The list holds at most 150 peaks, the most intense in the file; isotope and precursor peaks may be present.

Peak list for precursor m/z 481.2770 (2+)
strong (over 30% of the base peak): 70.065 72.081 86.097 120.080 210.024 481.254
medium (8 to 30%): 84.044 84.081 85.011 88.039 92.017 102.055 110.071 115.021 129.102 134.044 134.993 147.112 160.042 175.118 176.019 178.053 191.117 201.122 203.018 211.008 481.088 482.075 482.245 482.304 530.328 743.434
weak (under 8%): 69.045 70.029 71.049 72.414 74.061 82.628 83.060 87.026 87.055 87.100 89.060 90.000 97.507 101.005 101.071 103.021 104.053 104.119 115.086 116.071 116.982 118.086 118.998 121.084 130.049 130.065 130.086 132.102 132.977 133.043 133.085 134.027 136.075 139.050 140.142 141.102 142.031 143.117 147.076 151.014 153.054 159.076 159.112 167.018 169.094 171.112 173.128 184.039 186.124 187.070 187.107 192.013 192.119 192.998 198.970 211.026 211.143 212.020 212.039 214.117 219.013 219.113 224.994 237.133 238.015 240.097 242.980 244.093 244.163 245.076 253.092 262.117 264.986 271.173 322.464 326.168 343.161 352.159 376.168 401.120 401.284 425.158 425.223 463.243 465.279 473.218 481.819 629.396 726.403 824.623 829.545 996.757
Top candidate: AFNVEILR [0.60]; none of these [0.40]
Neutral mass: 960.539 Da
Labelled peaks: 72.081: Imm-V; 84.044: Imm-E-H2O; 86.097: Imm-L/I; 87.055: Imm-N; 87.100: Imm-L/I iso1; 102.055: Imm-E; 120.080: Imm-F; 121.084: Imm-F iso1; 175.118: y(1); 191.117: a(2); 192.119: a(2) iso1; 219.113: b(2); 271.173: y(2)-NH3; 343.161: int(NVE); 401.284: y(3); 530.328: y(4); 629.396: y(5); 726.403: y(6)-NH3; 743.434: y(6)

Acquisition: In terms of species, the sample is from Homo sapiens. Conditions of this sample: material: eccrine sweat; clinical group: healthy. The protein sample was treated with trypsin for digestion. Measurements were performed with Q Exactive Plus as the instrument. Peaks come from MaxQuant's processed lists, in which most multiply charged fragments are given as 1+.